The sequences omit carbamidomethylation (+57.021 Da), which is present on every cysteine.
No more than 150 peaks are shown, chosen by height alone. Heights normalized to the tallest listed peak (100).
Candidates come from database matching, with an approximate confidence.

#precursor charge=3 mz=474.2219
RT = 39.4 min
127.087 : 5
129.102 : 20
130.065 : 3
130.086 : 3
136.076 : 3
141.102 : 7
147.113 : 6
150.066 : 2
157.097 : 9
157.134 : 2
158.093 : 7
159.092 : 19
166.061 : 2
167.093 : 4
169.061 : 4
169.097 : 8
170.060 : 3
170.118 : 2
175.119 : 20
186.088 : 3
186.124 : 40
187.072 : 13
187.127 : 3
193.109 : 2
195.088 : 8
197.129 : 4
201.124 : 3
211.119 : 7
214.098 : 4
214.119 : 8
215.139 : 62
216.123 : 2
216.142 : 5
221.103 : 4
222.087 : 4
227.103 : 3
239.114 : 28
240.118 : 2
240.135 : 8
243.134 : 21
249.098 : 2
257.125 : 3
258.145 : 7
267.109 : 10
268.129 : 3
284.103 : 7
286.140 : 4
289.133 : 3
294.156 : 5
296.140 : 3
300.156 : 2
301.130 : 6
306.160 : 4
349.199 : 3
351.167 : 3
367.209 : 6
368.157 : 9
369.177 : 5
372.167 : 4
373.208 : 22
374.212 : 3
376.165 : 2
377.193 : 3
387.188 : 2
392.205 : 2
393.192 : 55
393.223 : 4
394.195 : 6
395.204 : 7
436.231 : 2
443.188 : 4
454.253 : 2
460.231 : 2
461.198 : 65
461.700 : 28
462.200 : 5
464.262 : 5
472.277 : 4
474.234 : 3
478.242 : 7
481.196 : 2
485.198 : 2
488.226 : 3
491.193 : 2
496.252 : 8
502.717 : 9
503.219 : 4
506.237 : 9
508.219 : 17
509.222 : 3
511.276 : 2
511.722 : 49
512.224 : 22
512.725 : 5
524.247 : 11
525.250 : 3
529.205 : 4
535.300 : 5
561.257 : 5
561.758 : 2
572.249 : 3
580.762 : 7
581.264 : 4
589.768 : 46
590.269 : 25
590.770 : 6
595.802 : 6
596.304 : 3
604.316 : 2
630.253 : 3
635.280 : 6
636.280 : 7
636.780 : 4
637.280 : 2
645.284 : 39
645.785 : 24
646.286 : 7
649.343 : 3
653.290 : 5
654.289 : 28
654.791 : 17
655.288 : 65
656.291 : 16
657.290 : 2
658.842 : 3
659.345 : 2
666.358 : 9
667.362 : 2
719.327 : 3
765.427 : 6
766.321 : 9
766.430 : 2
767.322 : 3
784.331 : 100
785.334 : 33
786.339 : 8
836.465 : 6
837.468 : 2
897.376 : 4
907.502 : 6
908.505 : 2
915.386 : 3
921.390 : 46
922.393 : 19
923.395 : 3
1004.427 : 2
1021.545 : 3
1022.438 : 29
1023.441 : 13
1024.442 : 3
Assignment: IEGVTHEFDSMR
Estimated probability: 99%
Modified residues: none
Chemical formula: C60H93N17O21S
Precursor mass error: -1.0 ppm
Share of listed intensity explained: 74%
Bonds covered: 11 of 11
Precursor neutral mass: 1419.644 Da
Residues whose order the peaks leave open: none
Peak assignments:
175.119  y1 +R
306.160  y2 +M
393.192  y3 +S
508.219  y4 +D
655.288  y5 +F
784.331  y6 +E
921.390  y7 +H
461.198  y7++
1022.438  y8 +T
511.722  y8++
561.257  y9++ +V
589.768  y10++ +G
654.289  y11++ +E
243.134  b2 +IE
300.156  b3 +G
158.093  y1-NH3
289.133  y2-NH3
376.165  y3-NH3
491.193  y4-NH3
766.321  y6-H2O
1004.427  y8-H2O
502.717  y8-H2O++
580.762  y10-H2O++
645.284  y11-H2O++
215.139  a2
129.102  internal GV-CO
157.097  internal GV
169.061  internal EG-H2O
187.072  internal EG
201.124  internal VT
211.119  internal TH-CO
221.103  internal TH-H2O
239.114  internal TH
240.135  internal GVT-H2O
249.098  internal HE-H2O
258.145  internal GVT
267.109  internal HE
268.129  internal EGV-H2O
286.140  internal EGV
368.157  internal THE
387.188  internal EGVT
395.204  internal GVTH
529.205  internal HEFD
216.142  a2 13C
240.118  internal TH 13C
394.195  y3 13C
461.700  y7++ 13C
462.200  y7++ 13C2
503.219  y8-H2O++ 13C
509.222  y4 13C
512.224  y8++ 13C
512.725  y8++ 13C2
561.758  y9++ 13C
581.264  y10-H2O++ 13C
590.269  y10++ 13C
590.770  y10++ 13C2
645.785  y11-H2O++ 13C
646.286  y11-H2O++ 13C2
654.791  y11++ 13C
656.291  y5 13C
657.290  y5 13C2
767.322  y6-H2O 13C
785.334  y6 13C
786.339  y6 13C2
922.393  y7 13C
923.395  y7 13C2
1023.441  y8 13C
1024.442  y8 13C2
Likely interfering peptide: NVWNAAVGHVPEK (3+), giving y1 147.113, b2 214.119, y3 373.208, y4 472.277, y6 666.358, y7 765.427, y8 836.465, y9 907.502, y10 1021.545

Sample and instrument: Organisms in this study: Sulfurospirillum multivorans and Sulfurospirillum cavolei NBRC 109482. Sample details: material: cells; extract: crude extract, short SDS gel cleanup. Digestion protease: trypsin. Acquired on Orbitrap Fusion with HCD.